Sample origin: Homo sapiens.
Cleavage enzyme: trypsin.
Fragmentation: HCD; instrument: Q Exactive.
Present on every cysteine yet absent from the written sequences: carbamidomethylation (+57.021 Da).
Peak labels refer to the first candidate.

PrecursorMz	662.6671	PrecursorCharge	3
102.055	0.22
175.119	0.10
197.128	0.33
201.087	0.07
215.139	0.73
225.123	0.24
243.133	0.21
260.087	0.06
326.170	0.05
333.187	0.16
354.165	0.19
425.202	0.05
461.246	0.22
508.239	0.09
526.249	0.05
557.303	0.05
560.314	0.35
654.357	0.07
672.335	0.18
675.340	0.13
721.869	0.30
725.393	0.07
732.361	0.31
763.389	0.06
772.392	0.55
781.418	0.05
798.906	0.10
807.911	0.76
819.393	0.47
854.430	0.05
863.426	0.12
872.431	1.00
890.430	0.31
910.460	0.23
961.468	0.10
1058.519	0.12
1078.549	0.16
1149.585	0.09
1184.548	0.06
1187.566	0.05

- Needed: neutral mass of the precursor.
  1984.979 Da, obtained as 3 × (m/z − 1.00728).

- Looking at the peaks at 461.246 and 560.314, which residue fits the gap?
  The gap amounts to 99.068; the matching residue is valine (V) at residue mass 99.068.

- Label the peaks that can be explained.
  a1 at 102.055, y1 at 175.119, int(EA) at 201.087, a2 at 215.139, b2-H2O at 225.123, b2 at 243.133, int(SGD) at 260.087, y3 at 333.187, b3-H2O at 354.165, b4-H2O at 425.202, y4 at 461.246, b5-H2O at 526.249, y5 at 560.314, y13(2+) at 672.335, y6 at 675.340, y14(2+) at 721.869, y7 at 732.361, y15(2+) at 772.392, b7-H2O at 781.418, y16-H2O(2+) at 798.906, y16(2+) at 807.911, y8 at 819.393, y17-H2O(2+) at 863.426, y17(2+) at 872.431, y9 at 890.430, b8-H2O at 910.460, y10 at 961.468, y11 at 1058.519, b10-H2O at 1078.549, b11-H2O at 1149.585, y12 at 1187.566

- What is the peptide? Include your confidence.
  {"ELEATVREPAASGDVQGTR": 0.99}

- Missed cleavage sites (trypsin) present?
  The enzyme failed to cut after R7, giving a count of 1.

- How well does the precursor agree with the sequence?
  Taking 662.6677 as the calculated m/z, the error equals -1.0 ppm.